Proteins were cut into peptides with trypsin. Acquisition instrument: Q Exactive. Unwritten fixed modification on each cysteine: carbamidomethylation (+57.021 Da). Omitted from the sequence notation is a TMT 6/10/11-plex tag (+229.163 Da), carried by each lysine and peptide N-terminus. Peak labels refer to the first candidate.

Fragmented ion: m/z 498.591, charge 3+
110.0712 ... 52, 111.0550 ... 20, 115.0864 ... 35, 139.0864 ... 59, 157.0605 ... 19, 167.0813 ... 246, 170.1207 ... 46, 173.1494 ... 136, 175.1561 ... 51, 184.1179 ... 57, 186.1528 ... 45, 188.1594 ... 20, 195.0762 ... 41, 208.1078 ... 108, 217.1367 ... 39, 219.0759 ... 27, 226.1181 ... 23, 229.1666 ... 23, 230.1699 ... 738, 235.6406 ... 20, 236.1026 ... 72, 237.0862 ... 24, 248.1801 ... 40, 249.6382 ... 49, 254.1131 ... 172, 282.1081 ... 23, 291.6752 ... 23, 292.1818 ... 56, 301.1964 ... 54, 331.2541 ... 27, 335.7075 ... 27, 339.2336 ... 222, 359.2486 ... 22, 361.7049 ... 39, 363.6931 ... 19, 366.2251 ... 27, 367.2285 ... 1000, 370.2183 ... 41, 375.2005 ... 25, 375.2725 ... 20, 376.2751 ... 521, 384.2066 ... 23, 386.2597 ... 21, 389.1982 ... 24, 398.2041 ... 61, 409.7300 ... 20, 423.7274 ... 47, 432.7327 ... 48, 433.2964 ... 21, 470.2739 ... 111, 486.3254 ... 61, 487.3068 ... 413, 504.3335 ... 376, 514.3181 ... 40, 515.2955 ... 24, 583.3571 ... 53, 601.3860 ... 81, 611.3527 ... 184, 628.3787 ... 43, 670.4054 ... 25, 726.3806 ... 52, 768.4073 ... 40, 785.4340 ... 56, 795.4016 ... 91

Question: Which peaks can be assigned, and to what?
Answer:
367.2285	b1
230.1699	whole tag
376.2751	y1
487.3068	y2-NH3
504.3335	y2
339.2336	a1
611.3527	b3
470.2739	a2
795.4016	b5-H3PO4
601.3860	y3
486.3254	y2-H2O
398.2041	b5-H3PO4++
184.1179	b1++
785.4340	y5-H3PO4
301.1964	y3++
583.3571	a3
110.0712	imm. H
726.3806	b4
249.6382	b2++
335.7075	y4-H3PO4++
670.4054	y4-H3PO4
226.1181	int(PQ)
359.2486	y1-NH3
363.6931	b4++

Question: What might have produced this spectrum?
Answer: HMLDS[Phospho]PQK (99%)